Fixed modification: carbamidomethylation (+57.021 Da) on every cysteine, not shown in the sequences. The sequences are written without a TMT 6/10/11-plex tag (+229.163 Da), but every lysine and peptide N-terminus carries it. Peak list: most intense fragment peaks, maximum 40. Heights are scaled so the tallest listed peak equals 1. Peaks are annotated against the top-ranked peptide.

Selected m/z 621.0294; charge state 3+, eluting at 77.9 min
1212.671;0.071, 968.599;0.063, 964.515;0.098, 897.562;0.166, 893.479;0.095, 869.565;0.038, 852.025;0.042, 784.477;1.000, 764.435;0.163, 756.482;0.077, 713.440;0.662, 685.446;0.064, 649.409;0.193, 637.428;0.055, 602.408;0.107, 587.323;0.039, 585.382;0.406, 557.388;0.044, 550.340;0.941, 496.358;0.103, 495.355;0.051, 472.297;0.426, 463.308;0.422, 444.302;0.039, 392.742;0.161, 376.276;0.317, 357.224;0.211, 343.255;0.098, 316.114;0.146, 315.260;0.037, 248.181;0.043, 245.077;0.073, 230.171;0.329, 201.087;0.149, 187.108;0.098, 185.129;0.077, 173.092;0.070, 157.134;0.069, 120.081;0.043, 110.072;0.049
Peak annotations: 157.134 internal AI-CO; 173.092 internal AE-CO; 185.129 internal AI; 187.108 internal VS; 201.087 internal AE; 230.171 whole tag; 245.077 internal ED; 315.260 a1; 316.114 internal AED; 343.255 b1; 376.276 y1; 444.302 a2; 463.308 y2; 472.297 b2; 550.340 y3; 557.388 a3; 585.382 b3; 649.409 y4; 685.446 a4; 713.440 b4; 756.482 a5; 764.435 y5; 784.477 b5; 869.565 a6; 893.479 y6; 897.562 b6; 964.515 y7; 968.599 b7; 1212.671 b9
ID: LEIQAIAEDVSSK
Certainty: confident
PTMs: only the fixed ones
Calculated monoisotopic mass: 1860.0610 Da
Error: +2.9 ppm
Backbone bonds with an ion: 12 of 12
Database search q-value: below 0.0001
Protein: Cytochrome b6 (petB, Q54711)
Location: 12-24
Protein's organism: Synechococcus elongatus
Residues whose order the peaks leave open: none

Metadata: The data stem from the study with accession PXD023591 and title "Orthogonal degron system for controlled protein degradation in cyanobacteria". The sample material stems from Synechococcus elongatus PCC 7942 = FACHB-805. Experimental condition: strain: PCC 7942; method: TMT labelling, nanoLC-MS/MS Q Exactive HF-X, HCD DDA; mixed conditions: uninduced, 2 h induced, 4 h induced degron system (3 replicates each). The proteins underwent trypsin digestion.